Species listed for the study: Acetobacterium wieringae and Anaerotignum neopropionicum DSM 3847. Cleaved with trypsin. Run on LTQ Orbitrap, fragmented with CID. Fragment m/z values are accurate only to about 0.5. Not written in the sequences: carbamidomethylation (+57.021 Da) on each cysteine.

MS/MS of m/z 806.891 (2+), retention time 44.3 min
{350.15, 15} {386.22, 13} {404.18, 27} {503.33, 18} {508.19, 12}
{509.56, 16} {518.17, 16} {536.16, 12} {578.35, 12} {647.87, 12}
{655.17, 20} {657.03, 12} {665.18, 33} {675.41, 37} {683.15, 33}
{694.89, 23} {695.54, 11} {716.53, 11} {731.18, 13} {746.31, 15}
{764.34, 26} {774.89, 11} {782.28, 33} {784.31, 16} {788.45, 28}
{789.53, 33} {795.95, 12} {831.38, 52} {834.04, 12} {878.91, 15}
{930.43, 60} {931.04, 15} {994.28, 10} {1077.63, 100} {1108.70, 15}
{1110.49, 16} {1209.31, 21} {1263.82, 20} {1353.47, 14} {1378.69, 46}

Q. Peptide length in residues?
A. It contains 14 residues.

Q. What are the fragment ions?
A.
y4: 404.18
y5 +V: 503.33
y7 +NV: 716.53
y8 +D: 831.38
y9 +V: 930.43
y10 +F: 1077.63
y11 +W: 1263.82
y12 +D: 1378.69
b3 +SM[+15.9949]D: 350.15
b4 +W: 536.16
b5 +F: 683.15
b6 +V: 782.28
b9 +DNV: 1110.49
b10 +V: 1209.31
b12 +GS: 1353.47
y4-H2O: 386.22
b4-H2O: 518.17
b5-H2O: 665.18
b6-H2O: 764.34
b8-NH3: 994.28
a4: 508.19
a5: 655.17

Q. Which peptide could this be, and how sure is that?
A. SM[+15.9949]DWFVDNVVGSLK
Confidence: confident

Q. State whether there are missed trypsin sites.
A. No.